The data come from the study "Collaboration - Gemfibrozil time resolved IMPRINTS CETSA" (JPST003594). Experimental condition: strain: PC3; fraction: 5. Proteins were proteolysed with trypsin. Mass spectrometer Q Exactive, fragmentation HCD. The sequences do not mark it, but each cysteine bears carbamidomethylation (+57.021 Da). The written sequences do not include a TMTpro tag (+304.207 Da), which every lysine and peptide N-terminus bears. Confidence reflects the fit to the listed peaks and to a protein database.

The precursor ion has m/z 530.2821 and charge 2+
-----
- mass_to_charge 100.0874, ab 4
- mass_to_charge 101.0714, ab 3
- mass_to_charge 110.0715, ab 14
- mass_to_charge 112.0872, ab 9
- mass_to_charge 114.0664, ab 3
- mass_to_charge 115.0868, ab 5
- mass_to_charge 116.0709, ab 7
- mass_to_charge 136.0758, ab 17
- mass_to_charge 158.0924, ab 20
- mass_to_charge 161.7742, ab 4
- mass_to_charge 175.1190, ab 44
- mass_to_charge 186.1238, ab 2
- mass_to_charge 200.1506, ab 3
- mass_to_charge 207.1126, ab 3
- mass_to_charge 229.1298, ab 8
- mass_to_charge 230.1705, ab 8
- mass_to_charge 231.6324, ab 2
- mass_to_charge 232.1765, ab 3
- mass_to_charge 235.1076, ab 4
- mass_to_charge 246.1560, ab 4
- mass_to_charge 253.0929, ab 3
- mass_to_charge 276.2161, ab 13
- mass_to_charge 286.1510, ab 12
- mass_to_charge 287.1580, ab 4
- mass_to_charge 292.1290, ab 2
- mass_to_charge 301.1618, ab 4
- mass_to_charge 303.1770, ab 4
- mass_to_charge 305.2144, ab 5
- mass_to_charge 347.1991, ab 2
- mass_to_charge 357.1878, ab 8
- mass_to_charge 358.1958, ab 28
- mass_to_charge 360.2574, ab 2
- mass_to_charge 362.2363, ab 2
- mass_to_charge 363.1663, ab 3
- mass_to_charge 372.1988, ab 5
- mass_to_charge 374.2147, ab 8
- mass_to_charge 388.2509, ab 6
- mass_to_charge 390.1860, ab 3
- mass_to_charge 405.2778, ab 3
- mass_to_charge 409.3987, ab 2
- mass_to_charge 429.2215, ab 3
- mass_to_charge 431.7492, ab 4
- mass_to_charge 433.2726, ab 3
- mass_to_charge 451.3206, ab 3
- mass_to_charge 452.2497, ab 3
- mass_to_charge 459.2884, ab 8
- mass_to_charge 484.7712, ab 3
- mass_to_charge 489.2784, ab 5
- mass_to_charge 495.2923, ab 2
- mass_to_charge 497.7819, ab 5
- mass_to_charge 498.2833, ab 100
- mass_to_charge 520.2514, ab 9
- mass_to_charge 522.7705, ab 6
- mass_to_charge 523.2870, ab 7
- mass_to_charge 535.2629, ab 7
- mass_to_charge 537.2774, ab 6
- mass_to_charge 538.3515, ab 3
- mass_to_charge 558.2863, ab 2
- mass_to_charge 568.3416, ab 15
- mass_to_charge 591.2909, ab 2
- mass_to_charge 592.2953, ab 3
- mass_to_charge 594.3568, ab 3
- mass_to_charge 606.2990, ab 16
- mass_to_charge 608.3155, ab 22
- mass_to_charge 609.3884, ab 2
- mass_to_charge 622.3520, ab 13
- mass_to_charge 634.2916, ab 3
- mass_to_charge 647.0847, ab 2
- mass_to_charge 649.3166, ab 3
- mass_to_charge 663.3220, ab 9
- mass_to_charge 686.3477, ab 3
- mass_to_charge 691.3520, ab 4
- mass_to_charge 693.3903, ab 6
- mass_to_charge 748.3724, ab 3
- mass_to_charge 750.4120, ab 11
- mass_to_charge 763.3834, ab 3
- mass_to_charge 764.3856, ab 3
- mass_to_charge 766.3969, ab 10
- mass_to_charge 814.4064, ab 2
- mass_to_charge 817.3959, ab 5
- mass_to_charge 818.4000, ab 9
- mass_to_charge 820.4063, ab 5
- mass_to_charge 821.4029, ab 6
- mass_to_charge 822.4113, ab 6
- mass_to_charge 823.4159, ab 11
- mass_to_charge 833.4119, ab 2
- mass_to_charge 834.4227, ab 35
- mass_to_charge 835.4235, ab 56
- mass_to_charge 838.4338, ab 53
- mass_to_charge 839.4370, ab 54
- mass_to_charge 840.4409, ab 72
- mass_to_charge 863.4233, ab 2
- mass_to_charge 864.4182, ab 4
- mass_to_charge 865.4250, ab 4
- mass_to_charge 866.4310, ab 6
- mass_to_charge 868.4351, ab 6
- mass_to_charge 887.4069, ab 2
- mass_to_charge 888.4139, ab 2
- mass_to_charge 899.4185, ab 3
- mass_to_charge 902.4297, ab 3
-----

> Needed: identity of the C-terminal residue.
The residue is arginine (R).

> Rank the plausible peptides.
M[Oxidation]AYAGAR - 99%

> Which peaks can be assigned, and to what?
y1 = 175.1190; y2 = 246.1560; y3 = 303.1770; y4 = 374.2147; y5 = 537.2774; y6 = 608.3155; b1 = 452.2497; b2 = 523.2870; b3 = 686.3477; b5 = 814.4064; y1-NH3 = 158.0924; y2-NH3 = 229.1298; y3-NH3 = 286.1510; y4-NH3 = 357.1878; y5-NH3 = 520.2514; y6-NH3 = 591.2909; b2-CH4SO = 459.2884; b3-CH4SO = 622.3520; b4-CH4SO = 693.3903; b5-CH4SO = 750.4120; a2 = 495.2923; parent-CH4SO(2+) = 498.2833; imm. R-NH3 = 112.0872; imm. Y = 136.0758; cleaved tag = 305.2144